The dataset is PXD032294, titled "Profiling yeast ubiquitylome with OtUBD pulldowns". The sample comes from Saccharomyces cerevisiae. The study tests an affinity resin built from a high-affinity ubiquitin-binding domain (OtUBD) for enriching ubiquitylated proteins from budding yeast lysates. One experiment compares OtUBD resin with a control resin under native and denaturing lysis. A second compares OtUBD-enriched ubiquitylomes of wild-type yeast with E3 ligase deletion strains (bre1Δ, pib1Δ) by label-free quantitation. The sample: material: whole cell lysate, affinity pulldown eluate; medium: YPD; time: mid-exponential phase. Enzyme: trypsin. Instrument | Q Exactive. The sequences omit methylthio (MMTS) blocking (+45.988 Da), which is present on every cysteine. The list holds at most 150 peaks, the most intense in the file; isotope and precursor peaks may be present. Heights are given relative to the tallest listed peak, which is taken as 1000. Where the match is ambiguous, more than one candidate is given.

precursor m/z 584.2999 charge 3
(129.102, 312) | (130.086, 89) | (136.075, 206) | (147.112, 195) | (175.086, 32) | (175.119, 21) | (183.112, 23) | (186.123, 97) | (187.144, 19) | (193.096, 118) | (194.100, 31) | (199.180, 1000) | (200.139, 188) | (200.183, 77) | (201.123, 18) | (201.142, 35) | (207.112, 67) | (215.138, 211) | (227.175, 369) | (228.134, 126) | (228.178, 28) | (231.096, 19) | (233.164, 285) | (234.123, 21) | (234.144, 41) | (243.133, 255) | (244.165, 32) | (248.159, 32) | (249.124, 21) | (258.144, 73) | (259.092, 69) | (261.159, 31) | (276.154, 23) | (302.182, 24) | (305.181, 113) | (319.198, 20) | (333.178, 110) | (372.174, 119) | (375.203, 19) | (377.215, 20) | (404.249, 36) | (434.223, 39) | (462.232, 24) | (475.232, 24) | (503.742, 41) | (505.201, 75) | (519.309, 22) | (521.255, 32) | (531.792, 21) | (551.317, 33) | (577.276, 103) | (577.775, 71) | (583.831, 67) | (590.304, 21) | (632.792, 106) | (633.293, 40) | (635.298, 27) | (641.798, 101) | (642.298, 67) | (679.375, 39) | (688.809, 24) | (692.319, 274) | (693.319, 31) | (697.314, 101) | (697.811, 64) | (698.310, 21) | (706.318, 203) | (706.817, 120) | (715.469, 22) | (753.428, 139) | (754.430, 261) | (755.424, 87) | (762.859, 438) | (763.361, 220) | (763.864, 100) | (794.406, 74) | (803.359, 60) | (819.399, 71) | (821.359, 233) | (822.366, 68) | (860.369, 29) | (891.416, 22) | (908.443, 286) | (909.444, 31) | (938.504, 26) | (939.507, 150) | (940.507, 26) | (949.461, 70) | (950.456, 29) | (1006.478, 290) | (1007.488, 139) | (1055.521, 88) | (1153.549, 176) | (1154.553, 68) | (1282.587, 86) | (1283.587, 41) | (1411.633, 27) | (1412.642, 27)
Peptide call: LIIEEFGKEGNSTGEK 99%
Modifications: none; Calculated monoisotopic mass: 1749.8785 Da; Explained intensity: 68%; Backbone bonds with an ion: 15 of 15; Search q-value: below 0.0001; Organism: Saccharomyces cerevisiae; Measured neutral mass: 1749.878 Da; Residues the ladder does not order: none
Identified fragments: 129.102 y1-H2O+, 130.086 y1-NH3+, 147.112 y1+, 186.123 int(GK), 199.180 a2+, 200.183 a2+ iso1, 215.138 int(IE-CO), 227.175 b2+, 228.178 b2+ iso1, 231.096 int(EE-CO), 243.133 int(IE), 258.144 y2-H2O+, 259.092 int(EE), 276.154 y2+, 333.178 y3+, 372.174 int(IEE), 434.223 y4+, 462.232 int(EFGK), 475.232 y9++, 503.742 y10++, 521.255 y5+, 577.276 y11++, 577.775 y11++ iso1, 632.792 y12-H2O++, 633.293 y12-H2O++ iso1, 635.298 y6+, 641.798 y12++, 642.298 y12++ iso1, 692.319 y7+, 693.319 y7+ iso1, 697.314 y13-H2O++, 697.811 y13-H2O++ iso1, 698.310 y13-H2O++ iso2, 706.318 y13++, 706.817 y13++ iso1, 762.859 y14++, 763.361 y14++ iso1, 763.864 y14++ iso2, 819.399 y15++, 821.359 y8+, 822.366 y8+ iso1, 949.461 y9+, 950.456 y9+ iso1, 1006.478 y10+, 1007.488 y10+ iso1, 1153.549 y11+, 1154.553 y11+ iso1, 1282.587 y12+, 1283.587 y12+ iso1, 1411.633 y13+, 1412.642 y13+ iso1